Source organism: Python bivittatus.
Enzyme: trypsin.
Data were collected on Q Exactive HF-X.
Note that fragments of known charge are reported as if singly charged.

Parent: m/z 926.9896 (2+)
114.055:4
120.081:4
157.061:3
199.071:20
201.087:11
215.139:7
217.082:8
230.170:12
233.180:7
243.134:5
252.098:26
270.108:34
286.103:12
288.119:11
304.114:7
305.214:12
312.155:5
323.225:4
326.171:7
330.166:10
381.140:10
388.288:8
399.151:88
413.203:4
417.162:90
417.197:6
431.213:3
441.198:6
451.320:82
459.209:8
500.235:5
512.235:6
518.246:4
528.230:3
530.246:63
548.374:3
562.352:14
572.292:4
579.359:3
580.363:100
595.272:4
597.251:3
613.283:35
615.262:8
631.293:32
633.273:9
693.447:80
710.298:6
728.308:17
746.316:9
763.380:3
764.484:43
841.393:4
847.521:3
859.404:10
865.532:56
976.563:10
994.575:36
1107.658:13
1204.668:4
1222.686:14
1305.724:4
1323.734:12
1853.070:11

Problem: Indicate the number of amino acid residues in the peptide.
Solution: A total of 14 residues.

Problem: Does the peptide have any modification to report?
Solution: Yes. To be listed: acetylation on the N-terminus and a TMTpro tag on K14.

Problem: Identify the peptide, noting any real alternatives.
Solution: [Acetyl]-ASSELTDLETAIEK[TMTpro], very high

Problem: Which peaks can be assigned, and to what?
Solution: 451.320: y1, 580.363: y2, 693.447: y3, 764.484: y4, 865.532: y5, 994.575: y6, 1107.658: y7, 1222.686: y8, 1323.734: y9, 114.055: b1, 201.087: b2, 288.119: b3, 417.162: b4, 530.246: b5, 631.293: b6, 746.316: b7, 859.404: b8, 562.352: y2-H2O, 847.521: y5-H2O, 976.563: y6-H2O, 1204.668: y8-H2O, 1305.724: y9-H2O, 270.108: b3-H2O, 399.151: b4-H2O, 512.235: b5-H2O, 613.283: b6-H2O, 728.308: b7-H2O, 841.393: b8-H2O, 199.071: int. SE-H2O, 215.139: int. LT, 217.082: int. SE, 243.134: int. EL, 286.103: int. SSE-H2O, 304.114: int. SSE, 312.155: int. SEL-H2O, 330.166: int. SEL, 417.197: int. SSEL, 431.213: int. SELT, 459.209: int. ELTD, 305.214: intact tag

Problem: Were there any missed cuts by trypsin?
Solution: The peptide contains none.

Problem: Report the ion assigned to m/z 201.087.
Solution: The peak at m/z 201.087 comes from b2, that is, the first 2 residues (AS), charge 1+.